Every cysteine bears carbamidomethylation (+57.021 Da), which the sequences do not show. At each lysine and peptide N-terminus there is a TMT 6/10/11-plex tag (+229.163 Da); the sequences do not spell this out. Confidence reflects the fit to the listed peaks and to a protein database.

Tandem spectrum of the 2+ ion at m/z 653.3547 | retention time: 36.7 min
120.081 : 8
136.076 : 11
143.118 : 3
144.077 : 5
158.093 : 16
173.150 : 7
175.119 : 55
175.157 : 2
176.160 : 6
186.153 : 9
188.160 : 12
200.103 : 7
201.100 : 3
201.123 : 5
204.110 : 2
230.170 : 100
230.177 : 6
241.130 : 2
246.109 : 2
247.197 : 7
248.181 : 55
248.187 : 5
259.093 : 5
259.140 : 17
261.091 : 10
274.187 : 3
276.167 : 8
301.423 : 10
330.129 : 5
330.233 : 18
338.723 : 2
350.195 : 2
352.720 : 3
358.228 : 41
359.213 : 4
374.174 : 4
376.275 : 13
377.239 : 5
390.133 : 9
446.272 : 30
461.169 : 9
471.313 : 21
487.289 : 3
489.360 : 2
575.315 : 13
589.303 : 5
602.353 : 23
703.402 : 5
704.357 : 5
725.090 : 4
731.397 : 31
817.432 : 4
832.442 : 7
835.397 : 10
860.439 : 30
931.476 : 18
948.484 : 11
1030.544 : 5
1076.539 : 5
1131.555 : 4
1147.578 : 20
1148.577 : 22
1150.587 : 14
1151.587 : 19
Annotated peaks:
175.12	y1
276.17	y2
446.27	y4
575.32	y5
704.36	y6
835.40	y7
948.48	y8
358.23	b1
471.31	b2
602.35	b3
731.40	b4
860.44	b5
931.48	b6
1030.54	b7
158.09	y1-NH3
259.14	y2-NH3
330.23	a1
703.40	a4
832.44	a5
201.12	int(VT)
259.09	int(EE)
261.09	int(ME)
330.13	int(EEA)
374.17	int(IME)
390.13	int(MEE)
461.17	int(MEEA)
230.17	intact tag
Candidates:
- QIMEEAVTR [0.99]
Mods: only the fixed ones
Monoisotopic mass: 1304.6961 Da
Mass error: -1.0 ppm
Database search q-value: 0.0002
Observed mass: 1304.695 Da
Stretches of unproven order: none

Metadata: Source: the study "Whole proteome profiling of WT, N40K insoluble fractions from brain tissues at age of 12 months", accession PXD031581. Taxonomy: Mus musculus. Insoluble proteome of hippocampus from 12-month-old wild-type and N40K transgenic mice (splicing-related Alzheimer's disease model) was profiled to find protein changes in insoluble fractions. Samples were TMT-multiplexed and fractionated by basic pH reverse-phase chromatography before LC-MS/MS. Recorded for this sample: run type: fraction series; material: hippocampus; time: 12 months of age; extract: RIPA-insoluble fraction (8 M urea, 2% SDS); tmt mix: wild type and N40K transgenic; fraction: 33. The digest was prepared with trypsin. Spectra from Q Exactive HF, fragmentation method HCD.